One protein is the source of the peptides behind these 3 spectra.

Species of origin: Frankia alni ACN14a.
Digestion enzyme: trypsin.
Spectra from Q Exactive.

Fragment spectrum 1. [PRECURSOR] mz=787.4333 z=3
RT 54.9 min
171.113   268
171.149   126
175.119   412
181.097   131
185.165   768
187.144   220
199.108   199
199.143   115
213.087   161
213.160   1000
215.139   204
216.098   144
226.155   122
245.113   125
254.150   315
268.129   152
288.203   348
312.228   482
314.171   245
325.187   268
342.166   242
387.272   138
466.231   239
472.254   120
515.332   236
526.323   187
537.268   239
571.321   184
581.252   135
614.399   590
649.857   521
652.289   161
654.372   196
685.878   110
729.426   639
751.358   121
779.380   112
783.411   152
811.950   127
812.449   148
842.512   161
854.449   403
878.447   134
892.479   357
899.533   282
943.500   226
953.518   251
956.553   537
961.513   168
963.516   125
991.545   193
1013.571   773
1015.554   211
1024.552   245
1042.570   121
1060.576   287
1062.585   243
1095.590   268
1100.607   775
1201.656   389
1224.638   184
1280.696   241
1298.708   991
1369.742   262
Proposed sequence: LVVVDPDPGVAPTSGGGLDVQVIR [very strong, 99%]
Labelled peaks: b2 213.160 | y13 1298.708 | y11 1100.607 | y10 1013.571 | a2 185.165 | y6 729.426 | y5 614.399 | y9 956.553 | y13 2+ 649.857 | b3 312.228 | y1 175.119 | y12 1201.656 | b9 892.479 | y2 288.203 | int PGV 254.150 | y8 899.533 | int VA 171.113 | int PGVA 325.187 | y14 1369.742 | int VVD 314.171 | b11 1062.585 | y13-H2O 1280.696 | int PDPGVA 537.268 | int PDPGV 466.231 | y4 515.332 | int PT 199.108 | b10 991.545 | b5 526.323 | y7 842.512 | int DP 213.087 | y17 2+ iso1 812.449 | y3 387.272 | int PT-H2O 181.097 | y17 2+ 811.950 | int VV-CO 171.149 | int VV 199.143

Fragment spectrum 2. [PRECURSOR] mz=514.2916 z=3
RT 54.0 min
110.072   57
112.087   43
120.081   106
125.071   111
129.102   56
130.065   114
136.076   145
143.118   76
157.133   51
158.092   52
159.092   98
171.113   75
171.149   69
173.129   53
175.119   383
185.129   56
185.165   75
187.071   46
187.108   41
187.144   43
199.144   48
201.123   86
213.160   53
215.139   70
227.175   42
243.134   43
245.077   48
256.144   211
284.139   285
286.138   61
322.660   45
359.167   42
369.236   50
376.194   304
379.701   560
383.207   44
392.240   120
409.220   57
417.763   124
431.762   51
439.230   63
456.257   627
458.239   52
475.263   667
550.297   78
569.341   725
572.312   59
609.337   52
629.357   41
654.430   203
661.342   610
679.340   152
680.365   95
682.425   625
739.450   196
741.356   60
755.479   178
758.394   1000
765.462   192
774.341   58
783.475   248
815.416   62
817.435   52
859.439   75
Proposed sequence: RIADLLTPWVSNR [very strong, 99%]
Labelled peaks: y6 758.394 | b5 569.341 | y4 475.263 | b4 456.257 | b6 682.425 | y5 661.342 | y6 2+ 379.701 | y1 175.119 | y3 376.194 | int PW 284.139 | b7 783.475 | int PW-CO 256.144 | a6 654.430 | b7-H2O 765.462 | a7 755.479 | b7 2+ 392.240 | W immonium 159.092 | y7 859.439 | int LT 215.139 | b4-NH3 439.230 | int IA 185.129 | y4-NH3 458.239 | y1-NH3 158.092 | int IA-CO 157.133 | b8-H2O 2+ 431.762 | int AD 187.071 | y5-NH3 2+ 322.660 | int PWV 383.207 | R-NH3 immonium 112.087 | int LT-CO 187.144 | y3-NH3 359.167 | int LL 227.175 | int VS 187.108

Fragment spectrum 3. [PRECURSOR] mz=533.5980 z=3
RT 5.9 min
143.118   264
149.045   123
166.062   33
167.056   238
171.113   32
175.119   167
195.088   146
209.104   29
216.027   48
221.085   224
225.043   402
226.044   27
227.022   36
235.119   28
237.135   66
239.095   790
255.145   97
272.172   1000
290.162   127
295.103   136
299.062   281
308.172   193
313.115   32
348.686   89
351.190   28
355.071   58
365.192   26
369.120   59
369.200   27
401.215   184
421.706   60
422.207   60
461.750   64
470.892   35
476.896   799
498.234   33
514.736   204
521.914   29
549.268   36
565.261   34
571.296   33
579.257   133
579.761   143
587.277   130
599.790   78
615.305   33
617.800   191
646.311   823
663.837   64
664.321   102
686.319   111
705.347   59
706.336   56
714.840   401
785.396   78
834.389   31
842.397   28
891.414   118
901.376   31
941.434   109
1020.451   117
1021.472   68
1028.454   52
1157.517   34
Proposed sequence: AVHGHRPAADADEPR [very strong, 99%]
Labelled peaks: y2 272.172 | y12 2+ 646.311 | y13 3+ 476.896 | y13 2+ 714.840 | a2 143.118 | b3 308.172 | y11 2+ 617.800 | y3 401.215 | y1 175.119 | int HG 195.088 | y5 587.277 | b3-H2O 290.162 | y9 941.434 | y2-NH3 255.145 | b12 2+ 599.790 | int VH 237.135 | y10 2+ 549.268 | y4-H2O 498.234 | b2 171.113 | int GHR 351.190 | b7-H2O 2+ 369.200 | b4 365.192

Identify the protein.
Uncharacterized protein (FRAAL1241, Q0RRB8).

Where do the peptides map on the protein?
LVVVDPDPGVAPTSGGGLDVQVIR (125-148), RIADLLTPWVSNR (301-313), AVHGHRPAADADEPR (389-403).

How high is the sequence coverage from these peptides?
52 of 468 residues, which is 11%.